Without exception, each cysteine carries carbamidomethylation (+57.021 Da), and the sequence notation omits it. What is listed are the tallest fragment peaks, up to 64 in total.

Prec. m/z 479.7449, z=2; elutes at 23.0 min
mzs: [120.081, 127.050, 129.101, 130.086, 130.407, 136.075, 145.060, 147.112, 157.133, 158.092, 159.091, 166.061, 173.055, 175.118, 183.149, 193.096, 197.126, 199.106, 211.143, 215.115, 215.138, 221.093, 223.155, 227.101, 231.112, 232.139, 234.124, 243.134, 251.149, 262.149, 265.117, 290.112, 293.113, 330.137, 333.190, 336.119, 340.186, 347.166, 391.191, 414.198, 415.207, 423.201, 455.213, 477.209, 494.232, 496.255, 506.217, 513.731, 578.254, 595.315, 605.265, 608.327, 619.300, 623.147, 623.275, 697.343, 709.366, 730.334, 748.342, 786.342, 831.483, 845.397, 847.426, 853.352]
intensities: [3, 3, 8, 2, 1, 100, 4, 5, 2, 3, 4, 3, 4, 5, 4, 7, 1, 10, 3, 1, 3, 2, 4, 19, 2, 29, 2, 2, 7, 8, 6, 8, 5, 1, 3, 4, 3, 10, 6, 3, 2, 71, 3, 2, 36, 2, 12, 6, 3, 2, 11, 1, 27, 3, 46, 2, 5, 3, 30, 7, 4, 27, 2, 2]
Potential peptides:
1. IPEIDESR [confident]
Elemental formula: C40H67N11O16
Mass error: -1.5 ppm
Cleavages seen: 7 of 7
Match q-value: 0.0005
Protein's organism: Caenorhabditis elegans
What each peak is: 158.092: y1-NH3, 175.118: y1, 183.149: a2, 211.143: b2, 262.149: y2, 340.186: b3, 391.191: y3, 414.198: y7-H2O++, 423.201: y7++, 455.213: internal-PEID, 506.217: y4, 619.300: y5, 697.343: b6, 730.334: y6-H2O, 748.342: y6, 845.397: y7

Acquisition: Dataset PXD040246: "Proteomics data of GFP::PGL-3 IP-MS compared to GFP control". Sample: Caenorhabditis elegans. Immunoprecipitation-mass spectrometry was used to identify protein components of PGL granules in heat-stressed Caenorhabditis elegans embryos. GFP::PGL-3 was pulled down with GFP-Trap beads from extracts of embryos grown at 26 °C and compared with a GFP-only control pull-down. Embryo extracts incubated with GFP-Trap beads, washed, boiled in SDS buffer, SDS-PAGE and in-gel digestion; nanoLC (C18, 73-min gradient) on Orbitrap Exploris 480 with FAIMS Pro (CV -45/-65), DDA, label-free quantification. Proteins were digested with trypsin. Mass spectrometer Orbitrap Exploris 480, fragmentation HCD.